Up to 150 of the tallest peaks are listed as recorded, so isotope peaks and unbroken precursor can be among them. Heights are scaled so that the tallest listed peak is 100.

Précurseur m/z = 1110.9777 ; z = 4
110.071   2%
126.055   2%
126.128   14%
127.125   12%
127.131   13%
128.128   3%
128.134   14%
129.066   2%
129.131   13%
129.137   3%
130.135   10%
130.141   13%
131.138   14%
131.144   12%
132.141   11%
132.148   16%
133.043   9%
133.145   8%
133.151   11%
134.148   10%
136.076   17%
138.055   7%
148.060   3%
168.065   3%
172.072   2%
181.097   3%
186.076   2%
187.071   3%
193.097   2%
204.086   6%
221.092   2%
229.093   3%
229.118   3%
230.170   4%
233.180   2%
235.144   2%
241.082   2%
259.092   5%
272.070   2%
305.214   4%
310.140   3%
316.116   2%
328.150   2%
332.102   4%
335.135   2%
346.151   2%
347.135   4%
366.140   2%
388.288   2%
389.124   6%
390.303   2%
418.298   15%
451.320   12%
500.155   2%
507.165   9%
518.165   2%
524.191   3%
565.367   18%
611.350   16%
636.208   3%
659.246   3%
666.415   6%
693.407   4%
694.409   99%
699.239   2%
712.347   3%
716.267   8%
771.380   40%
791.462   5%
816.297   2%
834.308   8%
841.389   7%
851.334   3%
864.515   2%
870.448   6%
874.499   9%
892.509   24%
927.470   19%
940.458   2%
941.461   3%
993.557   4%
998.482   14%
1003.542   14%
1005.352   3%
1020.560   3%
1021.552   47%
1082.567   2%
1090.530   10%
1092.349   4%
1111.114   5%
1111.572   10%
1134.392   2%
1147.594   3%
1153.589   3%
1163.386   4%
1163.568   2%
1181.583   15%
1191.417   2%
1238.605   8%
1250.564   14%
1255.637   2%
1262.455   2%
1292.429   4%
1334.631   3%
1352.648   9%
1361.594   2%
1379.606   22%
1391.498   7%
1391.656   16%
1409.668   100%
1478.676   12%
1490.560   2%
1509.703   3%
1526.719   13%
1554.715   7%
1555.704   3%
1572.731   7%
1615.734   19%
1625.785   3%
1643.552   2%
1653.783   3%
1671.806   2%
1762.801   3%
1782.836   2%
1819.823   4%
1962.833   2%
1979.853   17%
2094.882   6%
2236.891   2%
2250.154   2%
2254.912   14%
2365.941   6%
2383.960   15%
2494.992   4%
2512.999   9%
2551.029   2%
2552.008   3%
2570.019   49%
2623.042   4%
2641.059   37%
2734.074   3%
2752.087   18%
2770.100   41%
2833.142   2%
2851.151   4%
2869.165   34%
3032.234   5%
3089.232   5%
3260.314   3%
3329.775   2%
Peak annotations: 451.320: y1 +K[TMTpro], 611.350: y2 +C[Carbamidomethyl], 771.380: y3 +C[Carbamidomethyl], 870.448: y4 +V, 927.470: y5 +G, 1090.530: y6 +Y, 1250.564: y7 +C[Carbamidomethyl], 1379.606: y8 +E, 1478.676: y9 +V, 1615.734: y10 +H, 1762.801: y11 +F, 1819.823: y12 +G, 1979.853: y13 +C[Carbamidomethyl], 2094.882: y14 +D, 2254.912: y15 +C[Carbamidomethyl], 2383.960: y16 +E, 2512.999: y17 +E, 2570.019: y18 +G, 2641.059: y19 +A, 2770.100: y20 +E, 2869.165: y21 +V, 3032.234: y22 +Y, 3089.232: y23 +G, 3260.314: y25 +GN, 418.298: b1 +[TMTpro]-L, 565.367: b2 +F, 694.409: b3 +E, 791.462: b4 +P, 892.509: b5 +T, 1021.552: b6 +E, 1181.583: b7 +C[Carbamidomethyl], 1238.605: b8 +G, 1352.648: b9 +N, 1409.668: b10 +G, 1572.731: b11 +Y, 1671.806: b12 +V, 1361.594: y8-H2O, 1962.833: y13-NH3, 2236.891: y15-H2O, 2365.941: y16-H2O, 2494.992: y17-H2O, 2552.008: y18-H2O, 2623.042: y19-H2O, 2752.087: y20-H2O, 2851.151: y21-H2O, 874.499: b5-H2O, 1003.542: b6-H2O, 1163.568: b7-H2O, 1334.631: b9-H2O, 1391.656: b10-H2O, 1554.715: b11-H2O, 1653.783: b12-H2O, 1782.836: b13-H2O, 390.303: a1, 666.415: a3, 864.515: a5, 993.557: a6, 1153.589: a7, 129.066: AG internal, 172.072: GN internal, 187.071: GE internal, 193.097: GY-CO internal, 221.092: GY internal, 229.093: GNG internal, 229.118: VE internal, 241.082: EE-H2O internal, 259.092: EE internal, 310.140: EPT-H2O internal, 316.116: GEE internal, 328.150: EPT internal, 332.102: C[Carbamidomethyl]GN internal, 335.135: NGY internal, 389.124: C[Carbamidomethyl]GNG internal, 659.246: PTEC[Carbamidomethyl]GN internal, 110.071: Imm-H, 133.043: Imm-C(cam), 136.076: Imm-Y, 305.214: whole tag, 126.128: tag reporter, 127.125: tag reporter, 127.131: tag reporter, 128.128: tag reporter, 128.134: tag reporter, 129.131: tag reporter, 129.137: tag reporter, 130.135: tag reporter, 130.141: tag reporter, 131.138: tag reporter, 131.144: tag reporter, 132.141: tag reporter, 132.148: tag reporter, 133.145: tag reporter, 133.151: tag reporter, 134.148: tag reporter
Candidate peptides:
1) [TMTpro]-LFEPTEC[Carbamidomethyl]GNGYVEAGEEC[Carbamidomethyl]DC[Carbamidomethyl]GFHVEC[Carbamidomethyl]YGVC[Carbamidomethyl]C[Carbamidomethyl]K[TMTpro] - 0.99
Modified residues: a TMTpro tag on the N-terminus, carbamidomethylation on C7, carbamidomethylation on C18, carbamidomethylation on C20, carbamidomethylation on C26, carbamidomethylation on C30, carbamidomethylation on C31 and a TMTpro tag on K32; Elemental formula: C175[13C]14H280N44[15N]4O63S6; Calculated monoisotopic mass: 4439.8857 Da; Precursor mass error: -0.9 ppm; Intensity explained: 84%; Bond coverage: 31 of 31; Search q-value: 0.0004; Neutral mass: 4439.882 Da; Residues the ladder does not order: none

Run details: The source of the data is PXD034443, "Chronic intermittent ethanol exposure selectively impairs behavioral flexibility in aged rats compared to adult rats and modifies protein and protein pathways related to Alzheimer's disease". The sample was sourced from Rattus norvegicus. Sample details: material: hippocampus; time: young adult (8 weeks old at start); tmt mix: ethanol gavage and water gavage rats; fraction: 18. Enzymatic digestion was performed using trypsin. Run on Q Exactive HF.